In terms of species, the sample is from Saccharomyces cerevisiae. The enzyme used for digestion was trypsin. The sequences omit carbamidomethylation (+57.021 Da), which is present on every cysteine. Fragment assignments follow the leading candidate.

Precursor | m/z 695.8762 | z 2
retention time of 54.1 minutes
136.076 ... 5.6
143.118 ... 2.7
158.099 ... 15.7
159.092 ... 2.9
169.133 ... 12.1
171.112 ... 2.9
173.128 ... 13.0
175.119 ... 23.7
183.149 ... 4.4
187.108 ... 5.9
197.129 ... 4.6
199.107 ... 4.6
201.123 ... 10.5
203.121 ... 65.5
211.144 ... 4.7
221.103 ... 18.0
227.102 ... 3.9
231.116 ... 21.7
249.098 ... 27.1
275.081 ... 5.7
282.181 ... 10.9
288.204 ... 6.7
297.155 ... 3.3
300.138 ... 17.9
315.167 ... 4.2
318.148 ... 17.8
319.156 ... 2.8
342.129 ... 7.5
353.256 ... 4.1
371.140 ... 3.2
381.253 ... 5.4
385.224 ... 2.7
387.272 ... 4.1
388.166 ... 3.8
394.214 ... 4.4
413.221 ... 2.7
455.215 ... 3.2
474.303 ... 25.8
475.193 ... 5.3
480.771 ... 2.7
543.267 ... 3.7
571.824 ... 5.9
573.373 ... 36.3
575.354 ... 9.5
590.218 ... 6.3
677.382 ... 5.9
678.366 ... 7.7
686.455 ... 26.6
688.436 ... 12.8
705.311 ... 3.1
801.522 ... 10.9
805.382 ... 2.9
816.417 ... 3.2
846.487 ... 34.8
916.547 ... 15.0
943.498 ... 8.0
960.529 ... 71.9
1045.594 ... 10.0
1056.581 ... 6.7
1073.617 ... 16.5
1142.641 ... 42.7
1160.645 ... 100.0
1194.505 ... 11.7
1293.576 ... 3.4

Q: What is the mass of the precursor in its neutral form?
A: M = (m/z − 1.00728) × 2 = 1389.738 Da.

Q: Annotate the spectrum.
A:
m/z 1160.65: y10
m/z 960.53: y8
m/z 203.12: a2
m/z 1142.64: y10-H2O
m/z 573.37: y5
m/z 846.49: y7
m/z 686.46: y6
m/z 474.30: y4
m/z 175.12: y1
m/z 231.12: b2
m/z 300.14: b3-H2O
m/z 318.15: b3
m/z 1073.62: y9
m/z 173.13: int(SL-CO)
m/z 201.12: int(SL)
m/z 943.50: y8-NH3
m/z 1056.58: y9-NH3
m/z 288.20: y2
m/z 187.11: int(VS)
m/z 571.82: y10-H2O++
m/z 275.08: int(NC)
m/z 315.17: int(SLN)
m/z 387.27: y3
m/z 388.17: int(LNC)
m/z 297.16: int(SLN-H2O)
m/z 705.31: b6
m/z 413.22: b4-H2O
m/z 480.77: y8++

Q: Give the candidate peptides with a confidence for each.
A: MVSLNCIVSVLR
Assignment confidence: 90%
Other candidates: none close

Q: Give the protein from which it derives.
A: ADP-ribosylation factor guanine nucleotide-exchange factor SEC7 (SEC7, P11075), residues 734 to 745.